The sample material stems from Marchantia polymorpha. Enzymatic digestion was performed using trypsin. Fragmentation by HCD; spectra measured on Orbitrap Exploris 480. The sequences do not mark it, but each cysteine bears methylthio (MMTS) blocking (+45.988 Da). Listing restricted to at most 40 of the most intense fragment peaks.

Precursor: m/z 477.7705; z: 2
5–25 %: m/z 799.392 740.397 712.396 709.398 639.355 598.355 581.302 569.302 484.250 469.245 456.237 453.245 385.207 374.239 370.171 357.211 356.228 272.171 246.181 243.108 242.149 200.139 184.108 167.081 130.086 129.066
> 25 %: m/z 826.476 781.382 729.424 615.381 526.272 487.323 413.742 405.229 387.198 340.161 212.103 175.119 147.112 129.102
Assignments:
y7 2+	413.742
y6	729.424
y1	147.112
y5	615.381
b4	340.161
internal PN	212.103
y1-H2O	129.102
y7	826.476
y7-NH3 2+	405.229
y4	487.323
y2	246.181
y1-NH3	130.086
b2	129.066
y3	374.239
b6	581.302
internal NQ	243.108
internal PNQI	453.245
y6-NH3	712.396
internal PN-CO	184.108
y3-NH3	357.211
y3-H2O	356.228
y5-NH3	598.355
internal NQIQ	484.250
internal QI	242.149
Candidate: GAPNQIQVK - firm
PTMs: none | Theoretical neutral mass: 953.5294 Da | Mass error: -3.1 ppm | Share of listed intensity explained: 62% | Backbone bonds with an ion: 7 of 8 | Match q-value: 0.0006 | Peptide ends: one end was not made by the enzyme | Order not fixed by the main ion series: G1-A2